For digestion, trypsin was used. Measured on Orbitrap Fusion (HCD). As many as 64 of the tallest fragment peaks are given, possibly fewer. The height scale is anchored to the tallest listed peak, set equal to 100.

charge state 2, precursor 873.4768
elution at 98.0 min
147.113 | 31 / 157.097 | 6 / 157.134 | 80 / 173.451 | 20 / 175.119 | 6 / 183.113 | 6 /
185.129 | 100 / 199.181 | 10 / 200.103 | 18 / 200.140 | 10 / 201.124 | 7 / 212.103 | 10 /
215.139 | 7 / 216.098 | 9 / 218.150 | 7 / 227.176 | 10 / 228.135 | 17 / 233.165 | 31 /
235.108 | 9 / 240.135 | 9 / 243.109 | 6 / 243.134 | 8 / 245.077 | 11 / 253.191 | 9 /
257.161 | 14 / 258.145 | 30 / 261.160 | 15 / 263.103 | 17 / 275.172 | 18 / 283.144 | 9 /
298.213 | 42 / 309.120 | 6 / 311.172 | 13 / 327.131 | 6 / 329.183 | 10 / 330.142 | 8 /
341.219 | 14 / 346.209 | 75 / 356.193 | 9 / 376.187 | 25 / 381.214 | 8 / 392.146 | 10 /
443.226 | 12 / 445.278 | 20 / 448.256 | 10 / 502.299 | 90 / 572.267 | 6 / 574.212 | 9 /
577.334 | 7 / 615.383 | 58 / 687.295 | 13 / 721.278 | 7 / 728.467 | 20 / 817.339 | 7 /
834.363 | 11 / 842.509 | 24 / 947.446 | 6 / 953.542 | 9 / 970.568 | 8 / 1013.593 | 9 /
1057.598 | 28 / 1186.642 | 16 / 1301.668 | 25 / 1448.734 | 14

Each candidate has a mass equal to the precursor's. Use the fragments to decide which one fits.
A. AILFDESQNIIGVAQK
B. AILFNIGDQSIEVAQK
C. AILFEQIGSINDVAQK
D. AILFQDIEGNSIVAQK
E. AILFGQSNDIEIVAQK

Select A (AILFDESQNIIGVAQK). Matched b and y ion counts: 15 for A, 8 for B, 9 for C, 8 for D and 9 for E.

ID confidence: very strong
Annotation:
ion	m/z
b2	185.129
y5	502.299
a2	157.134
y3	346.209
y6	615.383
b3	298.213
int. LF-CO	233.165
y1	147.113
y2-NH3	258.145
y10	1057.598
b12	1301.668
int. LFD	376.187
y8	842.509
b4	445.278
y7	728.467
int. AQ	200.103
y2	275.172
int. NI	228.135
int. FD	263.103
y11	1186.642
int. LF	261.160
y13	1448.734
y2-H2O	257.161
int. NII	341.219
int. SQNI	443.226
int. DE	245.077
int. NI-CO	200.140
y3-NH3	329.183
int. IL-CO	199.181
int. IL	227.176
int. FDE	392.146
int. SQ	216.098
int. QNI	356.193
y9-NH3	953.542
int. FD-CO	235.108
int. SQN	330.142
y9	970.568
int. GV	157.097
int. QN	243.109